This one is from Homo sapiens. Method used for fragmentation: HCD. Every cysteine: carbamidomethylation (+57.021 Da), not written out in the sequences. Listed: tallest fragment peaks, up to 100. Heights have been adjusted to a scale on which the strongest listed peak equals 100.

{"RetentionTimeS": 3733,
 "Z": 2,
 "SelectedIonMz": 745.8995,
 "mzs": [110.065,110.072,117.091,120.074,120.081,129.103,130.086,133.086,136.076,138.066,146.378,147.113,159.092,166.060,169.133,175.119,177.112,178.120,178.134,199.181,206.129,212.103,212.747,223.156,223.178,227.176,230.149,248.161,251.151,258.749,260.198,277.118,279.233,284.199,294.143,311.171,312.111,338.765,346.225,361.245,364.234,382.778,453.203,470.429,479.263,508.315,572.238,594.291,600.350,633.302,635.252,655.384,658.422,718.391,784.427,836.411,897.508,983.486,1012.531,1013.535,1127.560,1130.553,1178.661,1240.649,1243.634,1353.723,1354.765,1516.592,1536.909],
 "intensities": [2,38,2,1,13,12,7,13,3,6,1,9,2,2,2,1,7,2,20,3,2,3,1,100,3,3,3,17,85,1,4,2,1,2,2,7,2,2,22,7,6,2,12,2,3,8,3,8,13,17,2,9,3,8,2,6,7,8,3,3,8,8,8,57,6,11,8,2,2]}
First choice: HILDDIEFFITK (prob. 99%)
Mass error: +1.9 ppm | Matched intensity: 72% | Cleavages seen: 11 of 11 | Protein match: Epidermal growth factor receptor kinase substrate 8 (EPS8, Q12929) | Position in protein: 275-286 | Species: Homo sapiens | Measured neutral mass: 1489.784 Da
Interpreted peaks: 110.072 [immonium H], 120.081 [immonium F], 129.103 [y1-H2O], 130.086 [y1-NH3], 147.113 [y1], 199.181 [int IL-CO], 223.156 [a2], 227.176 [int IL], 230.149 [y2-H2O], 248.161 [y2], 251.151 [b2], 277.118 [int EF], 346.225 [b3-H2O], 361.245 [y3], 364.234 [b3], 479.263 [b4], 508.315 [y4], 594.291 [b5], 655.384 [y5], 784.427 [y6], 836.411 [b7], 897.508 [y7], 983.486 [b8], 1012.531 [y8], 1127.560 [y9], 1130.553 [b9], 1240.649 [y10], 1243.634 [b10], 1353.723 [y11]